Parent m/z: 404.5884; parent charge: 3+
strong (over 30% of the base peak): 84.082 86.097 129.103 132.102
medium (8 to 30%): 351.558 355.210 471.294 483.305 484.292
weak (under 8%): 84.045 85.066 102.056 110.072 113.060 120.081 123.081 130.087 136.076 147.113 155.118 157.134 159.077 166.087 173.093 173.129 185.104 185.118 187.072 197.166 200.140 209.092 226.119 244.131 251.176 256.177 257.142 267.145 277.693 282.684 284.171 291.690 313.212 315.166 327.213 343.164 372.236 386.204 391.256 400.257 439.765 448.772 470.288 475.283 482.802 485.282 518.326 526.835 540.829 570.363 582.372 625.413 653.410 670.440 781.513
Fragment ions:
  132.102 y1 +L
  185.104 b1 +(fo)-R
  284.171 b2 +V
  355.210 b3 +A
  483.305 b4 +K
  582.372 b5 +V
  291.690 b5(2+)
  653.410 b6 +A
  327.213 b6(2+)
  781.513 b7 +K
  391.256 b7(2+)
  448.772 b8(2+) +D
  484.292 b9(2+) +A
  540.829 b10(2+) +I
  267.145 b2-NH3
  282.684 b5-H2O(2+)
  439.765 b8-H2O(2+)
  475.283 b9-H2O(2+)
  256.177 a2
  625.413 a6
  159.077 int(DA-CO)
  187.072 int(DA)
  200.140 int(AK)
  244.131 int(KD)
  315.166 int(AKD)
  386.204 int(AKDA)
  84.082 imm(K-NH3)
  86.097 imm(L/I)
Proposed peptide: (fo)-RVAKVAKDAIL, good, 85%; or none of these, speculative, 15%
Theoretical neutral mass: 1210.7398 Da | Precursor mass error: +3.0 ppm | Share of listed intensity explained: 63% | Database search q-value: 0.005 | Measured neutral mass: 1210.743 Da | Residues the ladder does not order: none

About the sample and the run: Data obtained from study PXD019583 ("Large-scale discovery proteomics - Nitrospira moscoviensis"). Sampled organism(s): Nitrospira moscoviensis. Sample details: strain: M-1; genome: NZ_CP011801.1; material: cells; medium: NOB mineral salts medium with nitrite; setting: membrane bioreactor, steady state; extract: membrane protein fraction (DDM solubilised). Proteins were cut into peptides with chymotrypsin. Tandem mass spectra were obtained on Q Exactive.